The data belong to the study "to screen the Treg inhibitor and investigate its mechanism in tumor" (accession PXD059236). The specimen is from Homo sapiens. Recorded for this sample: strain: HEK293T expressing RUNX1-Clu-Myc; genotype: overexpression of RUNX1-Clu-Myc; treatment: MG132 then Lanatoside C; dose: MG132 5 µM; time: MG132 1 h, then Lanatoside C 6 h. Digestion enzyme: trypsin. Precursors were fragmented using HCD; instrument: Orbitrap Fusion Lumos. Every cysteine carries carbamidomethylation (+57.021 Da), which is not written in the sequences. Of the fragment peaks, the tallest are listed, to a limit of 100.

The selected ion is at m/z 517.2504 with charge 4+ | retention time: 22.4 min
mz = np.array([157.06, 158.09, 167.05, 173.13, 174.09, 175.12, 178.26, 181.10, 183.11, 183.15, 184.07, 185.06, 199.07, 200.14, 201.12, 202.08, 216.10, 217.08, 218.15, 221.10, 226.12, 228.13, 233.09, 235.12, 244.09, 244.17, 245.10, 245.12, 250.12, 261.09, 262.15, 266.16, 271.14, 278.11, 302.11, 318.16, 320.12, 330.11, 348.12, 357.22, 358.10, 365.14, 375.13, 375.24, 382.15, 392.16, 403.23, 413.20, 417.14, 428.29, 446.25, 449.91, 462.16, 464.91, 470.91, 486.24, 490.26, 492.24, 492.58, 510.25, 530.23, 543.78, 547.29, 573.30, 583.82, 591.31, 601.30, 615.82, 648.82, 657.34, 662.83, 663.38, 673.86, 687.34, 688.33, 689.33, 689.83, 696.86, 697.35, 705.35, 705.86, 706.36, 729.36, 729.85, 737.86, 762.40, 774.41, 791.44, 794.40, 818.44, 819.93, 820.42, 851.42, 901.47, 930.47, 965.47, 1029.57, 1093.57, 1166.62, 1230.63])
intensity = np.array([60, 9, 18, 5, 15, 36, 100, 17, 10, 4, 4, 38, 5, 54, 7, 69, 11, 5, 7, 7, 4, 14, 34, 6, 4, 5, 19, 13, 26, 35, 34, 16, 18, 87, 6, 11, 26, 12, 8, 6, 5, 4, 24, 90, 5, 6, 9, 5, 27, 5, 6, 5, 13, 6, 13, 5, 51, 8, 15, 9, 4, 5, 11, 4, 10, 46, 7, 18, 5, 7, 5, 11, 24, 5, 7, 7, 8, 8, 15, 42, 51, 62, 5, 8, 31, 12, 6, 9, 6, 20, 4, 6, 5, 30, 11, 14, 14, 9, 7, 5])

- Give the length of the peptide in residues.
  A total of 17 residues.

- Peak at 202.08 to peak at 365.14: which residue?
  The observed gap, 163.06, agrees with the residue mass of tyrosine (Y), 163.06.

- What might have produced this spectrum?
  SNYNLPM(ox)HKM(ox)INTDLSR 0.99

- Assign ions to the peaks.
  175.12 = y1, 262.15 = y2, 375.24 = y3, 490.26 = y4, 591.31 = y5, 705.35 = y6, 818.44 = y7, 965.47 = y8, 1093.57 = y9, 547.29 = y9^2, 1230.63 = y10, 615.82 = y10^2, 737.86 = y12^2, 492.24 = y12^3, 794.40 = y13^2, 851.42 = y14^2, 202.08 = b2, 365.14 = b3, 689.33 = b6, 158.09 = y1-NH3, 245.12 = y2-NH3, 357.22 = y3-H2O, 573.30 = y5-H2O, 687.34 = y6-H2O, 688.33 = y6-NH3, 901.47 = y8-CH4SO, 1029.57 = y9-CH4SO, 1166.62 = y10-CH4SO, 583.82 = y10-CH4SO^2, 705.86 = y12-CH4SO^2, 762.40 = y13-CH4SO^2, 184.07 = b2-H2O, 185.06 = b2-NH3, 348.12 = b3-NH3, 462.16 = b4-NH3, 174.09 = a2, 382.15 = int. PM(ox)H, 392.16 = int. NYN, 413.20 = int. M(ox)HK, 510.25 = int. PM(ox)HK, 706.36 = y12-CH4SO^2 iso1

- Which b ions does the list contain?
  b2, b3 and b6.